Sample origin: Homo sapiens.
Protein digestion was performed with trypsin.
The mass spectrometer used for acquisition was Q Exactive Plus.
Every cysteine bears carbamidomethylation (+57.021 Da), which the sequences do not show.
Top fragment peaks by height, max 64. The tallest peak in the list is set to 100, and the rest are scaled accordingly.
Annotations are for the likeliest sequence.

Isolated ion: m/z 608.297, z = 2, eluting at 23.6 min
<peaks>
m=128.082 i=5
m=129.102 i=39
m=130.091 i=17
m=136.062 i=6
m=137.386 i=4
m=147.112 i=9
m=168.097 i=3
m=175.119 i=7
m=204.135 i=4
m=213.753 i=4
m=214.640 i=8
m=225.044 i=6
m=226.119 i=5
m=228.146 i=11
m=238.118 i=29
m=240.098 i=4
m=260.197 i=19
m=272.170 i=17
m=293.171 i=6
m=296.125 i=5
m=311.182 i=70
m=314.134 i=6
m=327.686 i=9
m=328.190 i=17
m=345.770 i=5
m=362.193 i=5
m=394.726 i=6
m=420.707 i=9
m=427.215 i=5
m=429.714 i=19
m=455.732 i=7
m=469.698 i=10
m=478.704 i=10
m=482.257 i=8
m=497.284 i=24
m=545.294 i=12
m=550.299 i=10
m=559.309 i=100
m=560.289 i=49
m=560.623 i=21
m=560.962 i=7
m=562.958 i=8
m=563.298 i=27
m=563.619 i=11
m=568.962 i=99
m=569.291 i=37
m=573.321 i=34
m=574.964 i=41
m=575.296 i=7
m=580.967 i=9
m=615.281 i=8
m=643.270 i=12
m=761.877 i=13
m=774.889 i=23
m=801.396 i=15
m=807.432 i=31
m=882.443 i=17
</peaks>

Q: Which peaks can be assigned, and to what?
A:
| m/z | ion |
|---|---|
| 147.11 | y1 |
| 260.20 | y2 |
| 573.32 | y5 |
| 807.43 | y7 |
| 228.15 | b2 |
| 643.27 | b5 |
| 478.70 | b8 2+ |
| 129.10 | y1-H2O |
| 311.18 | b3-H3PO4 |
| 545.29 | b5-H3PO4 |
| 429.71 | b8-H3PO4 2+ |
| 469.70 | b8-H2O 2+ |
| 559.31 | parent-H3PO4 2+ |
| 296.13 | internal-PSE-H2O |
| 314.13 | internal-PSE |
| 427.22 | internal-PSEL |

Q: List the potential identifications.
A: {"RAT(ph)PHPSELK": "very strong"}

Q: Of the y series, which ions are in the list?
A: y1, y2, y5 and y7.